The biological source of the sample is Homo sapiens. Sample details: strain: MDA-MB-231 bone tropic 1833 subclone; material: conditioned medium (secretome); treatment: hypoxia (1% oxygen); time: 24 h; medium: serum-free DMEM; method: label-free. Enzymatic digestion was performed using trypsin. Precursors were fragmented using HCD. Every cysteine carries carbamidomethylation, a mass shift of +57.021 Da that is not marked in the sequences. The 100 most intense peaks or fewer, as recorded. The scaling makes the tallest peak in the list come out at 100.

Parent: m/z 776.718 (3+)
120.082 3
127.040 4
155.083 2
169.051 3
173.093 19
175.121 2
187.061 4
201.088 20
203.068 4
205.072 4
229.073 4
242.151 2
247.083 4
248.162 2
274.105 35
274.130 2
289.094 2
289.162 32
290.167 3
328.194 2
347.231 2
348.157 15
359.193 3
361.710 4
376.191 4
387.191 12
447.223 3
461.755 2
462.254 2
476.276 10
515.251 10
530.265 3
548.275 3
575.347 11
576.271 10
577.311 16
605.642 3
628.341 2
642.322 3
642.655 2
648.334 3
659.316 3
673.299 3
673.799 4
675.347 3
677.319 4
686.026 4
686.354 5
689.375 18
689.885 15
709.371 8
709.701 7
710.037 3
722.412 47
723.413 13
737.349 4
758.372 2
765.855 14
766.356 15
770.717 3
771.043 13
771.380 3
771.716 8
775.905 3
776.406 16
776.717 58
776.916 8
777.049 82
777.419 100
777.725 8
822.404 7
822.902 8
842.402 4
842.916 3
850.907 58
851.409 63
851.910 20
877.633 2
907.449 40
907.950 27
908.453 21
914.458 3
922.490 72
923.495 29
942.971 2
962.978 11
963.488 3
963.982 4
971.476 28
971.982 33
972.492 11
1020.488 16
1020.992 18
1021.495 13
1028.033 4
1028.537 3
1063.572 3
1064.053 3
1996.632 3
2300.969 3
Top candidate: SDALQLGLGKHNYCRNPDNR (very strong, 99%)
Modifications: only the fixed ones; Chemical formula: C96H154N34O32S; Calculated mass: 2327.1189 Da; Bond coverage: 13 of 19; Source protein: Urokinase-type plasminogen activator (PLAU, P00749); Location: 109-128; Observed mass: 2327.132 Da; Stretches of unproven order: S1-D2, H11-N16
Peak assignments: 175.121 [y1] | 203.068 [b2] | 242.151 [int(LQ)] | 274.105 [b3] | 289.162 [y2] | 290.167 [y2 iso1] | 359.193 [a4] | 387.191 [b4] | 515.251 [b5] | 628.341 [b6] | 673.299 [y10^2] | 673.799 [y10^2 iso1] | 709.371 [y18^3] | 709.701 [y18^3 iso1] | 710.037 [y18^3 iso2] | 737.349 [y11^2] | 765.855 [y12^2] | 766.356 [y12^2 iso1] | 770.717 [precursor-H2O^3] | 771.043 [precursor-NH3^3] | 771.380 [precursor-NH3^3 iso1] | 776.717 [precursor^3] | 777.049 [precursor^3 iso1] | 822.404 [y13^2] | 822.902 [y13^2 iso1] | 842.402 [y14-NH3^2] | 850.907 [y14^2] | 851.409 [y14^2 iso1] | 851.910 [y14^2 iso2] | 907.449 [y15^2] | 907.950 [y15^2 iso1] | 908.453 [y15^2 iso2] | 914.458 [b16^2] | 962.978 [b17^2] | 963.488 [b17^2 iso1] | 963.982 [b17^2 iso2] | 971.476 [y16^2] | 971.982 [y16^2 iso1] | 972.492 [y16^2 iso2] | 1020.488 [b18^2] | 1020.992 [b18^2 iso1] | 1021.495 [b18^2 iso2] | 1028.033 [y17^2] | 1028.537 [y17^2 iso1]